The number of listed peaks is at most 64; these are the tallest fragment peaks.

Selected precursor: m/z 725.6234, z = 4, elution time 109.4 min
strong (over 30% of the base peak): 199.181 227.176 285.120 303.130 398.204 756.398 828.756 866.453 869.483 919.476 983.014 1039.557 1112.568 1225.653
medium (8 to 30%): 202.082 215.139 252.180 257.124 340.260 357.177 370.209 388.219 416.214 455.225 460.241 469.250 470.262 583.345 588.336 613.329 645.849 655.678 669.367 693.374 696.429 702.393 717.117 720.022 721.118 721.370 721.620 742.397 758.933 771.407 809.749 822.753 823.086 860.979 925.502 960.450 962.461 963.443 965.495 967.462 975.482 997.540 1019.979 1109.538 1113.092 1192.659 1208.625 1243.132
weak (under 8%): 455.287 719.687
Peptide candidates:
* SGGTLGDSFLDEGFLLDKKPGVHQPQ[Deamidated]R (0.50)
* SGGTLGDSFLDEGFLLDKKPGVHQ[Deamidated]PQR (0.40)
From protein: T-complex protein 1 subunit beta (CCT2, Q9W392); Position in protein: 205-231; Taxon: Drosophila melanogaster
Annotated peaks, assuming the first:
* 199.181 = internal-LL-CO
* 202.082 = b3+
* 215.139 = internal-TL
* 227.176 = internal-LL
* 285.120 = b4-H2O+
* 303.130 = b4+
* 388.219 = a5+
* 398.204 = b5-H2O+
* 416.214 = b5+
* 455.225 = b6-H2O+
* 460.241 = y8++
* 588.336 = y10++
* 645.849 = y11++
* 655.678 = y17+++
* 693.374 = y18+++
* 702.393 = y12++
* 721.118 = parent-H2O++++
* 721.370 = parent-NH3++++
* 721.620 = parent-NH3++++ M+1
* 742.397 = y19+++
* 758.933 = y13++
* 771.407 = y20+++
* 809.749 = y21+++
* 828.756 = y22+++
* 860.979 = y15++
* 866.453 = y23+++
* 919.476 = y8+
* 925.502 = y16++
* 983.014 = y17++
* 1039.557 = y18++
* 1113.092 = y19++

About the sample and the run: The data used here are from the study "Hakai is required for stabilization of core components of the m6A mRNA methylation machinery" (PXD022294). The sample is from Drosophila melanogaster. Sample details: strain: S2R+; material: cells; silac mix: Hakai knockdown (heavy) vs lacZ control knockdown (light), forward. The digesting enzyme was trypsin. How were the spectra acquired? On Q Exactive Plus, using HCD.